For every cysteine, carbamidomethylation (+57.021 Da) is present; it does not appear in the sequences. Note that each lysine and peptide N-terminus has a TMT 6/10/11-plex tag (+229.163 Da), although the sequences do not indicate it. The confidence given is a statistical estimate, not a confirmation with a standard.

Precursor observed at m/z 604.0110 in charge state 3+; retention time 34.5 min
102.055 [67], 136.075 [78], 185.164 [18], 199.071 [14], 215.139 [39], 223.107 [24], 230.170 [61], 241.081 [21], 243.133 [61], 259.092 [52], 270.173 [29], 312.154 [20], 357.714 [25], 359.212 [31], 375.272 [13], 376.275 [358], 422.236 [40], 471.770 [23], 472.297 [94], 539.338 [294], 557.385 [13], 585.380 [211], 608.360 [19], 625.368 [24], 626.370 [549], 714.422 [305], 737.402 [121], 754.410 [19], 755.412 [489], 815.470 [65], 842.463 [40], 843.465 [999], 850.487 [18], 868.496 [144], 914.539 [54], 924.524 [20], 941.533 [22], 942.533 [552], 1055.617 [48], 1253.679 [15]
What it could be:
  ELIEEVIESYK, probability 0.99
Monoisotopic mass: 1809.0177 Da; Mass error: -3.6 ppm; Share of listed intensity explained: 94%; Bond coverage: 10 of 10; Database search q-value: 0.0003; From protein: NAD-dependent epimerase/dehydratase domain-containing protein (CTHT_0053440, G0SDY4); Location: 360-370; Precursor neutral mass: 1809.011 Da
Ion assignments:
102.055: immonium E
136.075: immonium Y
215.139: internal IE-28
230.170: cleaved tag
241.081: internal EE-18
243.133: internal IE
259.092: internal EE
270.173: y2^2+
359.212: b1
376.275: y1
472.297: b2
539.338: y2
557.385: a3
585.380: b3
608.360: y3-18
626.370: y3
714.422: b4
737.402: y4-18
755.412: y4
815.470: a5
843.465: b5
850.487: y5-18
868.496: y5
914.539: a6
924.524: b6-18
942.533: b6
1055.617: b7
1253.679: b9-18

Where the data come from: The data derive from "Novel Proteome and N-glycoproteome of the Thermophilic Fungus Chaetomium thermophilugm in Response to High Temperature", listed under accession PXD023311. The sample comes from Thermochaetoides thermophila. Mycelium ground in liquid nitrogen, phenol extraction, trypsin digestion, TMT-10plex labelling, high-pH reversed-phase fractionation; HILIC glycopeptide enrichment with PNGase F deglycosylation; nanoLC-MS/MS data-dependent acquisition on Orbitrap. The sample: strain: CGMCC 3.17990; material: mycelium; medium: CCM medium; time: 3 days growth; temperature: 30, 50 and 55 °C mixed in one TMT set; fraction: 11. The protein sample was treated with trypsin for digestion. Fragmentation was carried out by HCD, with Q Exactive Plus as the instrument.